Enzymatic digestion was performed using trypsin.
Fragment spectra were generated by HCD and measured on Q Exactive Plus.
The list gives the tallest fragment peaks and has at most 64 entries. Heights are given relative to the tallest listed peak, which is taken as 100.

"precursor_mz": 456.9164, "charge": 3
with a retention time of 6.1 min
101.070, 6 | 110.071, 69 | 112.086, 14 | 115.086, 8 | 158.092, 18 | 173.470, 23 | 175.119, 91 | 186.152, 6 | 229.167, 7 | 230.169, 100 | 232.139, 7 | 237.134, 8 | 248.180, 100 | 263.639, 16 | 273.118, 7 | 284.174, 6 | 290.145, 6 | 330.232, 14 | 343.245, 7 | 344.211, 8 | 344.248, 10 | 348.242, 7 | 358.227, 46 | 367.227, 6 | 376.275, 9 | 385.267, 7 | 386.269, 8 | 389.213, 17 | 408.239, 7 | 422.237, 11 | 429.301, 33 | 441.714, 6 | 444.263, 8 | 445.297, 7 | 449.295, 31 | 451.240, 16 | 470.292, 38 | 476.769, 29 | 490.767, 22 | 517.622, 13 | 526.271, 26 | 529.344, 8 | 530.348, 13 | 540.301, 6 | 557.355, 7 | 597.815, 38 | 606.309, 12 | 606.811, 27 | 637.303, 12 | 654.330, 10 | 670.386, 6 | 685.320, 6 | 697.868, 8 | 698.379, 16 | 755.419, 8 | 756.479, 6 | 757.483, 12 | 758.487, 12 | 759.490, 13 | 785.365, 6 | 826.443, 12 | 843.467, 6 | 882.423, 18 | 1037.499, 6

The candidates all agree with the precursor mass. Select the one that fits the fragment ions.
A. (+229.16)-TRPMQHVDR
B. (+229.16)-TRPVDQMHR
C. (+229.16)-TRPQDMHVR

A = (+229.16)-TRPMQHVDR. The counts of b and y ions that match are 14 for A, 5 for B and 5 for C.

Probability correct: 0.99
Fragment annotation: 175.12 y1, 290.15 y2, 389.21 y3, 526.27 y4, 263.64 y4(2+), 654.33 y5, 785.37 y6, 882.42 y7, 441.71 y7(2+), 843.47 b5, 422.24 b5(2+), 490.77 b6(2+), 540.30 b7(2+), 597.82 b8(2+), 158.09 y1-NH3, 273.12 y2-NH3, 637.30 y5-NH3, 470.29 b2-NH3, 284.17 b3-NH3(2+), 698.38 b4-NH3, 826.44 b5-NH3, 451.24 parent-NH3(3+), 237.13 internal-HV, 101.07 imm Q, 110.07 imm H, 112.09 imm R-NH3, 230.17 whole tag